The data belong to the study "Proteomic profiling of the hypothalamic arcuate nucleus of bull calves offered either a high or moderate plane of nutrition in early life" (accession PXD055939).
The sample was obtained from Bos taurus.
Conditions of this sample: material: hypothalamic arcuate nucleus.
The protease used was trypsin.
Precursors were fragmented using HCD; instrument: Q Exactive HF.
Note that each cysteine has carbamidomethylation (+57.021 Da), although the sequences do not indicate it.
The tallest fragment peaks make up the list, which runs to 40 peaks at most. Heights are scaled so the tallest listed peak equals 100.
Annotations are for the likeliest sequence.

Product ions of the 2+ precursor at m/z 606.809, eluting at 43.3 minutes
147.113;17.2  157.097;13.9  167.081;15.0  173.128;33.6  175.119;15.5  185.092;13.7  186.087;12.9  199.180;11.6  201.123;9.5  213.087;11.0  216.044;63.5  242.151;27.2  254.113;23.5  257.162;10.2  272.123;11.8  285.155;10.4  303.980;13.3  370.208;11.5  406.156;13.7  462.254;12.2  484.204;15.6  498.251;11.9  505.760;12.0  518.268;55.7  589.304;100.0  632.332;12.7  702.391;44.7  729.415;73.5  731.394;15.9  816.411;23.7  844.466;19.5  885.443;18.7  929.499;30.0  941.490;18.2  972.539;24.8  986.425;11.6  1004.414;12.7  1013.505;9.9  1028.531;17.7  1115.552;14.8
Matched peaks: y7 (729.415); b3-H2O (254.113); y9 (941.490); y10 (1028.531); y1 (147.113); b5 (484.204); b2-H2O (167.081); y11 (1115.552); a2 (157.097); b2 (185.092); y4 (462.254); y10-H2O^2 (505.760); b3 (272.123)
Assignment: PSSPDPGILSDK
P(correct): 99%
Modifications: none
Matched intensity: 29%
Protein match: Calcium-independent phospholipase A2-gamma (PNPLA8, A0AAA9RYE9)
Neutral mass: 1211.603 Da
Order not shown by the fragments: P4-D5, P6-I8, L9-D11